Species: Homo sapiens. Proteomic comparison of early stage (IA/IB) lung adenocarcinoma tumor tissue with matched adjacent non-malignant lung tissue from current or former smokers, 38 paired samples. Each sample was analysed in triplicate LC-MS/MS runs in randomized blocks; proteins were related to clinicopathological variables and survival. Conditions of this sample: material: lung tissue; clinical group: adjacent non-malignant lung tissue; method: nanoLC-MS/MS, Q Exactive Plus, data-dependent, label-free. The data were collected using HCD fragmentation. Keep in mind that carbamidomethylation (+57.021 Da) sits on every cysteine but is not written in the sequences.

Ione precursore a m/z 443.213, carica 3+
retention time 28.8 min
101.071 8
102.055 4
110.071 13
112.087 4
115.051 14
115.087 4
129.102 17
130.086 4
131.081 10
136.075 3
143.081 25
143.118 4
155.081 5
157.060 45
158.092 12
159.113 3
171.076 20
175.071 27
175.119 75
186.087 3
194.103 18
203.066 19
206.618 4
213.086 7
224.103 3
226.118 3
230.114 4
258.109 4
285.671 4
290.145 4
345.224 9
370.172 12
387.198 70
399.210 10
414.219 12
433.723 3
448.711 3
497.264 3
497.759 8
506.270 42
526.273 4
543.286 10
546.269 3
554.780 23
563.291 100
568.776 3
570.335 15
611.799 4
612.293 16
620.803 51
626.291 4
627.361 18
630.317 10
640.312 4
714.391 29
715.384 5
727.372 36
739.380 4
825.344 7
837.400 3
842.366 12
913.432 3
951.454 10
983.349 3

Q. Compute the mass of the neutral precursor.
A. In daltons, 1326.617, from (m/z − 1.00728) × 3.

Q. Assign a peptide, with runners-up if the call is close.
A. SN[Deamidated]NQRPSGVPDR
Confidence: firm
Competing matches: none

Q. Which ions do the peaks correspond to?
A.
* 563.291 = y10++
* 175.119 = y1
* 387.198 = y3
* 620.803 = y11++
* 506.270 = y9++
* 727.372 = y7
* 175.071 = a2
* 554.780 = y10-NH3++
* 203.066 = b2
* 194.103 = y3++
* 612.293 = y11-NH3++
* 158.092 = y1-NH3
* 842.366 = b8
* 370.172 = y3-NH3
* 543.286 = y5
* 399.210 = int NQR
* 630.317 = y6
* 101.071 = imm Q
* 497.759 = y9-NH3++
* 213.086 = int PD
* 825.344 = b8-NH3
* 611.799 = y11-H2O++
* 112.087 = imm R-NH3
* 290.145 = y2
* 433.723 = y8-NH3++
* 497.264 = y9-H2O++

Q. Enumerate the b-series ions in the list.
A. b2 and b8.